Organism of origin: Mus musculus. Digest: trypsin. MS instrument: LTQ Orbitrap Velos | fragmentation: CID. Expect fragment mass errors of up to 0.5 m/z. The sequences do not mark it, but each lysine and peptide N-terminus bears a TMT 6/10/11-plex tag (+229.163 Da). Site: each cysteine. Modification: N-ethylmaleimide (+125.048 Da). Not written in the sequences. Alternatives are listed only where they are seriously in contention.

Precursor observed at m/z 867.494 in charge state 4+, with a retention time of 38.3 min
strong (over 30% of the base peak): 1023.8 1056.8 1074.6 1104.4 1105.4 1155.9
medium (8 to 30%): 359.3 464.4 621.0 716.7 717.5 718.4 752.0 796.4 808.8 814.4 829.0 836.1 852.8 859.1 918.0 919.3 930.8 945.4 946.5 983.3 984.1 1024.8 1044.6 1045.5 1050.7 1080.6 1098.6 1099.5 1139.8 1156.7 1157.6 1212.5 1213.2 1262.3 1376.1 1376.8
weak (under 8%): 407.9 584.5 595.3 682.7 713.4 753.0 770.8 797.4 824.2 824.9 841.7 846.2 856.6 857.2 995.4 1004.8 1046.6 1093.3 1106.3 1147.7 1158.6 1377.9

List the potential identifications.
APSVETMVLYTGEKPSEKDQGKR
Reliability: 0.99
Competing matches: -

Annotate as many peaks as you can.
[(359.3, "y4²⁺"), (595.3, "y6²⁺ +KD"), (752.0, "y9²⁺ +PSE"), (930.8, "y10²⁺ +K"), (995.4, "y11²⁺ +E"), (1023.8, "y12²⁺ +G"), (1074.6, "y13²⁺ +T"), (716.7, "y13³⁺"), (1155.9, "y14²⁺ +Y"), (770.8, "y14³⁺"), (1212.5, "y15²⁺ +L"), (808.8, "y15³⁺"), (841.7, "y16³⁺ +V"), (584.5, "b4"), (713.4, "b5 +E"), (814.4, "b6 +T"), (945.4, "b7 +M"), (1044.6, "b8 +V"), (983.3, "b14²⁺"), (1139.8, "b17²⁺ +PSE"), (1376.1, "b19²⁺ +KD"), (1098.6, "b22³⁺ +QGK"), (796.4, "b6-H2O"), (797.4, "b6-H2O isotope")]

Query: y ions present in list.
y4, y6, y9, y10, y11, y12, y13, y14, y15 and y16.

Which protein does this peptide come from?
Large ribosomal subunit protein bL32m (Mrpl32, Q9DCI9), residues 150 to 172.

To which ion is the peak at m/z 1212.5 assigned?
Identity of m/z 1212.5: y15²⁺ - the last 15 residues (LYTGEKPSEKDQGKR), charge 2+.